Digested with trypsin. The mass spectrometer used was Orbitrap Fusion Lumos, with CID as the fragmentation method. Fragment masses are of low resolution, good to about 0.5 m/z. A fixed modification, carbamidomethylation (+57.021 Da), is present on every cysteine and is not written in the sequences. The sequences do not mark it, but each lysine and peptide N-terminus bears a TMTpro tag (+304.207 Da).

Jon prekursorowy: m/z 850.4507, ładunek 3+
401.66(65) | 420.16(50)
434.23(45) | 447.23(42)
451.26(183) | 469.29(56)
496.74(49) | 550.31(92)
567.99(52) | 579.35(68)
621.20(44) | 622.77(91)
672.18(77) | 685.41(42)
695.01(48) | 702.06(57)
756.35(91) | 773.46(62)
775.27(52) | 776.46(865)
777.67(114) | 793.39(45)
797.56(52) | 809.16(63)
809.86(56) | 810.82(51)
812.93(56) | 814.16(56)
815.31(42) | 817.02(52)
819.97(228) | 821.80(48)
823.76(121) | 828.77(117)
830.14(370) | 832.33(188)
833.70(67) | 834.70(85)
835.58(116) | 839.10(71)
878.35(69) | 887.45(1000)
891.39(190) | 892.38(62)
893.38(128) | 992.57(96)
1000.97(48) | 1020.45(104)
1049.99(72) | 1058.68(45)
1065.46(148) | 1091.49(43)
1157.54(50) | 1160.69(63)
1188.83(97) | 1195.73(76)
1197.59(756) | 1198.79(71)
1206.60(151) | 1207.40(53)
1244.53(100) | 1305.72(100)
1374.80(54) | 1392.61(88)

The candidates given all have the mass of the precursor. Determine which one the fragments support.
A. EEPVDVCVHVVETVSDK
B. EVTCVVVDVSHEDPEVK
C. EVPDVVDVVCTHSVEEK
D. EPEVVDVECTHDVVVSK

Chosen: B (EVTCVVVDVSHEDPEVK). The matched b and y ions number 6 for A, 24 for B, 6 for C and 6 for D.

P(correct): 0.99
Matched peaks:
451.26 → y1+
550.31 → y2+
579.35 → y7++
622.77 → y8++
756.35 → b11-H2O++
776.46 → y4+
819.97 → y12-H2O++
828.77 → y12++
830.14 → b12++
887.45 → b13++
891.39 → y5+
892.38 → y5+ M+1
893.38 → b5+
992.57 → b6+
1020.45 → y6+
1058.68 → y16++
1091.49 → b7+
1157.54 → y7+
1206.60 → b8+
1207.40 → b8+ M+1
1244.53 → y8+
1305.72 → b9+
1392.61 → b10+